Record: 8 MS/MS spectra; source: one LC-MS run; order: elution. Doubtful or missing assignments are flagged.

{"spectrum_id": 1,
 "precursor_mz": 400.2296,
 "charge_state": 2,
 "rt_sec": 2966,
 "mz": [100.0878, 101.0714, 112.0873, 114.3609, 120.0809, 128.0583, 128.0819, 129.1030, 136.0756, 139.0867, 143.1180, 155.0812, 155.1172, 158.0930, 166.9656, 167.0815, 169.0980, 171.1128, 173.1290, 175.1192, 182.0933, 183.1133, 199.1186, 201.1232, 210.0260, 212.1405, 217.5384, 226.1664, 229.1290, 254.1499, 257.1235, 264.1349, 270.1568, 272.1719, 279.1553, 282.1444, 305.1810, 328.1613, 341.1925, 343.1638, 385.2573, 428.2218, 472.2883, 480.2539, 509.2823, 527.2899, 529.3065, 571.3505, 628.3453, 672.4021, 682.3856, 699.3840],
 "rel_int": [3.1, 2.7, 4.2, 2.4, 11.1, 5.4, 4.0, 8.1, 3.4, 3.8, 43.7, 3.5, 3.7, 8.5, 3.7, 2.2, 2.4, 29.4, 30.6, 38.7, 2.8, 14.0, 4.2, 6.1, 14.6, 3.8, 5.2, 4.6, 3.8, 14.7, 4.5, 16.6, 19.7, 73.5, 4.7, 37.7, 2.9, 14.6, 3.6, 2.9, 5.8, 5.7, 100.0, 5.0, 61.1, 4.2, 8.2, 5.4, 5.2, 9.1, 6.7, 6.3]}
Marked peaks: 112.0873 = R-NH3 immonium | 143.1180 = a(2) | 158.0930 = y(1)-NH3 | 171.1128 = b(2) | 175.1192 = y(1) | 272.1719 = y(2) | 341.1925 = y(7)-H2O 2+ | 385.2573 = y(3) | 527.2899 = b(6) | 628.3453 = y(6) | 699.3840 = y(7)
Best match: VAGGELPR isolated at M+1
Confidence in the match: confident
Modified residues: none; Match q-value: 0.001; Observed mass: 798.445 Da (M+1 peak)

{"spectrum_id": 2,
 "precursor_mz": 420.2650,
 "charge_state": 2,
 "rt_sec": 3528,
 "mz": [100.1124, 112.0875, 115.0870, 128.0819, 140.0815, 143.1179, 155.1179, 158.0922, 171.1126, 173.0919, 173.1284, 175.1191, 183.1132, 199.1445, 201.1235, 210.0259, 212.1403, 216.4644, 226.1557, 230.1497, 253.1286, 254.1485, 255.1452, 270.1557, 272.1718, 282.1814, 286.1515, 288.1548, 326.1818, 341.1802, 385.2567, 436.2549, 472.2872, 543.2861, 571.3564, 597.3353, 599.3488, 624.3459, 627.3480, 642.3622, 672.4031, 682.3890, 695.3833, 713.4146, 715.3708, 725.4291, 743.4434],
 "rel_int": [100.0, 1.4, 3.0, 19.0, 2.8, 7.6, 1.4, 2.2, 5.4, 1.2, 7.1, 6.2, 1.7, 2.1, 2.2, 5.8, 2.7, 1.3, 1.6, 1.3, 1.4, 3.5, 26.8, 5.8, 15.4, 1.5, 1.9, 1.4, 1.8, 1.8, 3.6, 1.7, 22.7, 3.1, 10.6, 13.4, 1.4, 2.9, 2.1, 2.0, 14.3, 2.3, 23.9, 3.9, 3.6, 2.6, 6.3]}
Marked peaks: 112.0875 = R-NH3 immonium | 158.0922 = y(1)-NH3 | 175.1191 = y(1) | 255.1452 = y(2)-NH3 | 272.1718 = y(2) | 341.1802 = int(KDP) | 385.2567 = y(3) | 436.2549 = b(4)-H2O | 597.3353 = y(5) | 725.4291 = y(6)
Best match: LKDPLPR isolated at M+1
Confidence in the match: likely
Observed mass: 838.515 Da (M+1 peak)

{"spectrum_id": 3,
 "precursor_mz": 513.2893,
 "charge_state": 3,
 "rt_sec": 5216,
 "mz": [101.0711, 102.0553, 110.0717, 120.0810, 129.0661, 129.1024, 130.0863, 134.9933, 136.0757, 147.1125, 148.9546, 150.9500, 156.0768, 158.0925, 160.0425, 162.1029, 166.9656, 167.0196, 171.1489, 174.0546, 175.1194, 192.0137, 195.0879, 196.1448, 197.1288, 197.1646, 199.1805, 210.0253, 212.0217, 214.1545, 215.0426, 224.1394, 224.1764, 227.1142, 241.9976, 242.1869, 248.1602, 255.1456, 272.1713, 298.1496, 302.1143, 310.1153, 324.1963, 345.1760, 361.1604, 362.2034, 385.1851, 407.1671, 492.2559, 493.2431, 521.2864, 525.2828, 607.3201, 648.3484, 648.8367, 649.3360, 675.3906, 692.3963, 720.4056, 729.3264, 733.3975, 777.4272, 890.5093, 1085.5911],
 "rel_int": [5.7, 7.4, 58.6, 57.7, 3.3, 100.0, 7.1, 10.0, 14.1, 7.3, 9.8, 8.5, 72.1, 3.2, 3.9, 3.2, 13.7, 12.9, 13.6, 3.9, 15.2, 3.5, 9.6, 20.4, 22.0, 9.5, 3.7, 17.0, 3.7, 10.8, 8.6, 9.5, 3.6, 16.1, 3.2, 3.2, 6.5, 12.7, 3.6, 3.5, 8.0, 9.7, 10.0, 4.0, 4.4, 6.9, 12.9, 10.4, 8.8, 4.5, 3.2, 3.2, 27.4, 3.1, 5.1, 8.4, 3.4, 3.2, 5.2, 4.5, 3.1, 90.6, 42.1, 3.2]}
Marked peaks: 110.0717 = H immonium | 120.0810 = F immonium | 158.0925 = y(1)-NH3 | 175.1194 = y(1) | 224.1764 = b(2)-H2O | 242.1869 = b(2) | 255.1456 = y(2)-NH3 | 272.1713 = y(2) | 310.1153 = int(N(deam)GH) | 407.1671 = int(PN(deam)GH) | 607.3201 = y(5) | 648.3484 = b(6) | 648.8367 = y(12) 2+ | 720.4056 = y(6) | 777.4272 = y(7) | 890.5093 = y(8)
Best match: KLPN(deam)GHLGISFTPR
Confidence in the match: probable
Modified residues: deamidation on N4; Observed mass: 1536.846 Da

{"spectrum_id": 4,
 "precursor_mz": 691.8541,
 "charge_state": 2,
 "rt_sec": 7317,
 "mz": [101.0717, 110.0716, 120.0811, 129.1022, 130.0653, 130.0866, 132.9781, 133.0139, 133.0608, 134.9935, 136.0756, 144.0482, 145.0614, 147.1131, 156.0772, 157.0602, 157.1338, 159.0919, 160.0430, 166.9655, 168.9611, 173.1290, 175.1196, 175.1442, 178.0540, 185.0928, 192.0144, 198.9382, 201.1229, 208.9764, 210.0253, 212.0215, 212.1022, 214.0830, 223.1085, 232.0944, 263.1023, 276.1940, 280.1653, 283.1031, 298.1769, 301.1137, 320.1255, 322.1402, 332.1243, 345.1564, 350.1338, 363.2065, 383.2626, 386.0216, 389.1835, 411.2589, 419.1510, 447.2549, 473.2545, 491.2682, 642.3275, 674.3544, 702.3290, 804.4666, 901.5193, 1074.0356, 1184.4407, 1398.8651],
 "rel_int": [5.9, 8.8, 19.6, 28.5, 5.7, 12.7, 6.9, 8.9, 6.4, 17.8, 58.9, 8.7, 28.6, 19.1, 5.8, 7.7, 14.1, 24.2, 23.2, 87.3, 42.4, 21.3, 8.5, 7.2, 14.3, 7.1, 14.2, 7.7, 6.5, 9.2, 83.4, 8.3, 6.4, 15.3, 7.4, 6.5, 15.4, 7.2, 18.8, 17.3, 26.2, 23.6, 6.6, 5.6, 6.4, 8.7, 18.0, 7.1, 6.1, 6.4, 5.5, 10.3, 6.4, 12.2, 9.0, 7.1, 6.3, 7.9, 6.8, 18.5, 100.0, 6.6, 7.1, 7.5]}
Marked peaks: 101.0717 = Q immonium | 129.1022 = y(1)-H2O | 130.0866 = y(1)-NH3 | 136.0756 = Y immonium | 145.0614 = b(2) | 147.1131 = y(1) | 214.0830 = b(3)-H2O | 232.0944 = b(3) | 280.1653 = int(PSL-H2O) | 298.1769 = int(PSL) | 301.1137 = b(4)-H2O | 363.2065 = y(3) | 411.2589 = int(PSLL) | 473.2545 = y(4)-H2O | 491.2682 = y(4) | 642.3275 = int(PSLLQC) | 804.4666 = y(7) | 901.5193 = y(8)
Best match: SGSSYPSLLQCLK
Confidence in the match: probable
Observed mass: 1381.694 Da

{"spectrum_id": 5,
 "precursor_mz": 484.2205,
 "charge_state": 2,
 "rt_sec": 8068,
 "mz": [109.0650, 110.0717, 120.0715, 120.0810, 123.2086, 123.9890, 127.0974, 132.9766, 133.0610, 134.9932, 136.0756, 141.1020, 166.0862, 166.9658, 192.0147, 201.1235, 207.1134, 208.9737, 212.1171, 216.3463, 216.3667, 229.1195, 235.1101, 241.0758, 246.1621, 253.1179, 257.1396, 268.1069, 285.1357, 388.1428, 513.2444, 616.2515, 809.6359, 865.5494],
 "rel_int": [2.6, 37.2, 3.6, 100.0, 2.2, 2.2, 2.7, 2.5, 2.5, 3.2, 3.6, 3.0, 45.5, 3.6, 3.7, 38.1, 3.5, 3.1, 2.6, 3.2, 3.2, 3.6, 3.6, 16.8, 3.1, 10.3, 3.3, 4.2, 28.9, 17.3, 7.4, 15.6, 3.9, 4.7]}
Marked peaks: 110.0717 = H immonium | 120.0810 = F immonium | 166.0862 = y(1) | 201.1235 = a(2) | 229.1195 = b(2) | 235.1101 = y(2)-H2O | 241.0758 = int(HC) | 253.1179 = y(2) | 257.1396 = int(FH-CO) | 285.1357 = int(FH) | 388.1428 = int(FHC) | 513.2444 = b(4) | 616.2515 = b(5)
Best match: DLFHCVSF
Confidence in the match: likely
Observed mass: 966.426 Da

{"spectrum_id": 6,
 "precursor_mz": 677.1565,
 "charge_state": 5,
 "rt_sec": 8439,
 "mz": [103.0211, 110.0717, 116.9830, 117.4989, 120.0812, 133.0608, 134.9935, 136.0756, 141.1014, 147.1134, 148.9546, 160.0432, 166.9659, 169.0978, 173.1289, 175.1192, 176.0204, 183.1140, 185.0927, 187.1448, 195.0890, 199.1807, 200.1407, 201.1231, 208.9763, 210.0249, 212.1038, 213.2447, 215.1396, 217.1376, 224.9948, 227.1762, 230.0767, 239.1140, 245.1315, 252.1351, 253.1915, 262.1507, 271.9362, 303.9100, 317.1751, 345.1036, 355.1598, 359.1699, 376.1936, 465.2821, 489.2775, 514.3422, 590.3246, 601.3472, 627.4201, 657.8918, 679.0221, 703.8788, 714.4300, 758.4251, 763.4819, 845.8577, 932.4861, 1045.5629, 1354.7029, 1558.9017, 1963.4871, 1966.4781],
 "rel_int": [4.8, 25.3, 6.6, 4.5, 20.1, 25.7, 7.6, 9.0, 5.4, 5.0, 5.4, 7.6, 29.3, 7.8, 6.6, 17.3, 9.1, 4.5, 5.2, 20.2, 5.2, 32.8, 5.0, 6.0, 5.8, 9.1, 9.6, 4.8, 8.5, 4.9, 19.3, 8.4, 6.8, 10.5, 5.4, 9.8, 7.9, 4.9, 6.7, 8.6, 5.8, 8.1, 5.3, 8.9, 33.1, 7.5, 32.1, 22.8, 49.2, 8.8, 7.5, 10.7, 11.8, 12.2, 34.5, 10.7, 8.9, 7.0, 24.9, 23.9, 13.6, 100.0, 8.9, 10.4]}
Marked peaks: 110.0717 = H immonium | 120.0812 = F immonium | 175.1192 = y(1) | 262.1507 = y(2) | 345.1036 = int(DND) | 359.1699 = y(3)-NH3 | 376.1936 = y(3) | 489.2775 = y(4) | 590.3246 = y(5) | 601.3472 = y(11) 2+ | 657.8918 = y(12) 2+ | 714.4300 = y(13) 2+ | 932.4861 = y(9) | 1045.5629 = y(10)
Best match: (me2)-IITHPNFNGNTLDNDIM(ox)LIK(me2)LSSPATLNSR
Confidence in the match: unlikely
Next best: (me2)-IITHP(ox)NFNGNTLDNDIMLIK(me2)LSSPATLNSR (unlikely); (me2)-IITH(ox)PNFNGNTLDNDIMLIK(me2)LSSPATLNSR (unlikely)
Observed mass: 3380.746 Da

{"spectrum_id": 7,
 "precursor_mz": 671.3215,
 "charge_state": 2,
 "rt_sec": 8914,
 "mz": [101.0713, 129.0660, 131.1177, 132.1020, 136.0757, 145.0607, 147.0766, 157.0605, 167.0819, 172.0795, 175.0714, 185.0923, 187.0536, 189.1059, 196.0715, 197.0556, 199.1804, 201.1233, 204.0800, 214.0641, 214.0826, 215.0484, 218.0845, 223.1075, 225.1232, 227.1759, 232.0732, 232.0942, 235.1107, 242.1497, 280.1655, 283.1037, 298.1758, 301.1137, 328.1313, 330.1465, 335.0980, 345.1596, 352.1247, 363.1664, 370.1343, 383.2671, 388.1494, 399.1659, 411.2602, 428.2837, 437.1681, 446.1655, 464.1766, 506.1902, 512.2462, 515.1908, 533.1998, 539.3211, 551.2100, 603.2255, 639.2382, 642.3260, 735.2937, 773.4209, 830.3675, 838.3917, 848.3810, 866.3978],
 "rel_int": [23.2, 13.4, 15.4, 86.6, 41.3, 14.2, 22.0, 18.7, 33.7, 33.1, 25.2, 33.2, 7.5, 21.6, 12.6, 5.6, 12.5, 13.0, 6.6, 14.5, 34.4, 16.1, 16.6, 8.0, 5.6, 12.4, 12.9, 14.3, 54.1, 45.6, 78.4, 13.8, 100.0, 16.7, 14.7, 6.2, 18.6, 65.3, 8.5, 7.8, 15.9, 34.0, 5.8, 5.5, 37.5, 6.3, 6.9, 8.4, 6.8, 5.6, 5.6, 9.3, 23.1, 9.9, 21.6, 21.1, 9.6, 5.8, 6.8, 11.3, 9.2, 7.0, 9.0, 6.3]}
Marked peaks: 101.0713 = Q immonium | 132.1020 = y(1) | 136.0757 = Y immonium | 147.0766 = a(2) | 157.0605 = b(2)-H2O | 175.0714 = b(2) | 214.0826 = b(3)-H2O | 232.0942 = b(3) | 235.1107 = y(2) | 280.1655 = int(PSL-H2O) | 298.1758 = int(PSL) | 301.1137 = b(4)-H2O | 345.1596 = y(3)-H2O | 363.1664 = y(3) | 388.1494 = b(5)-H2O | 411.2602 = int(PSLL) | 539.3211 = int(PSLLQ) | 551.2100 = b(6)-H2O | 642.3260 = int(PSLLQC) | 735.2937 = b(8)-H2O | 773.4209 = y(7) | 838.3917 = a(9) | 848.3810 = b(9)-H2O | 866.3978 = b(9)
Best match: SSGSSYPSLLQCL
Confidence in the match: probable
Observed mass: 1340.628 Da

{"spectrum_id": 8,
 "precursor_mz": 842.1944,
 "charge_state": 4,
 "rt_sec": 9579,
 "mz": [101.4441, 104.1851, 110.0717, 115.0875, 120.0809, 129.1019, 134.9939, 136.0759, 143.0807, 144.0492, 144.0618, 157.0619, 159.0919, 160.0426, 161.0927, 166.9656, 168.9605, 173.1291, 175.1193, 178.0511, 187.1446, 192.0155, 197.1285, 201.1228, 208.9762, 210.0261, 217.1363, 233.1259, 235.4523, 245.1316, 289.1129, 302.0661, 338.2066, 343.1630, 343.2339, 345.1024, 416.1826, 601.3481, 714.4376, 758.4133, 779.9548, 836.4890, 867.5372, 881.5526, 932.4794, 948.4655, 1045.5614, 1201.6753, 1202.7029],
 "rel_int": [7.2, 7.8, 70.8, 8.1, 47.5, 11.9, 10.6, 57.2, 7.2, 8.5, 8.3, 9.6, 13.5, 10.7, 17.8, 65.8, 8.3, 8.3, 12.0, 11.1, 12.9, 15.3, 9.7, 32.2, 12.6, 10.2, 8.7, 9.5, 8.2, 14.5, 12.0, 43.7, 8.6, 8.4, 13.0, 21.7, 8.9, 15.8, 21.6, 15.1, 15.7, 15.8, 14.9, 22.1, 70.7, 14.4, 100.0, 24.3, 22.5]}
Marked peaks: 110.0717 = H immonium | 120.0809 = F immonium | 173.1291 = int(LS-CO) | 175.1193 = y(1) | 201.1228 = int(LS) | 217.1363 = int(IM-CO) | 245.1316 = int(IM) | 343.1630 = int(LDN) | 345.1024 = int(DND) | 601.3481 = y(11) 2+ | 714.4376 = y(13) 2+ | 758.4133 = y(7) | 779.9548 = y(14) 2+ | 836.4890 = y(15) 2+ | 932.4794 = y(9) | 1045.5614 = y(10) | 1201.6753 = y(11)
Best match: (me2)-IITHPNFNGNTLDNDIMLIK(me2)LSSPATLNSR
Confidence in the match: possible
Observed mass: 3364.748 Da

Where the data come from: Sample: Ixodes scapularis. Extracellular vesicles secreted by ex vivo cultured salivary glands of partially fed adult female Ixodes scapularis were purified on a sucrose density gradient and their protein cargo was characterised by label-free proteomics. This is a descriptive cargo catalogue from two independent vesicle preparations, with no compared conditions. Salivary gland culture 24 h in vesicle-free L15C300; vesicles concentrated (300 kDa), sucrose gradient, ultracentrifuged; SDS-PAGE, silver stain, in-gel trypsin/Lys-C digestion, ZipTip; nanoLC C18 180 min gradient, Q Exactive HF DDA. Sample conditions: material: salivary gland extracellular vesicles; time: partially fed adult female, 24 hours ex vivo culture; medium: L15C300 vesicle-free medium; extract: sucrose gradient vesicle fraction. Digestion was done with trypsin. MS/MS acquired on Q Exactive HF.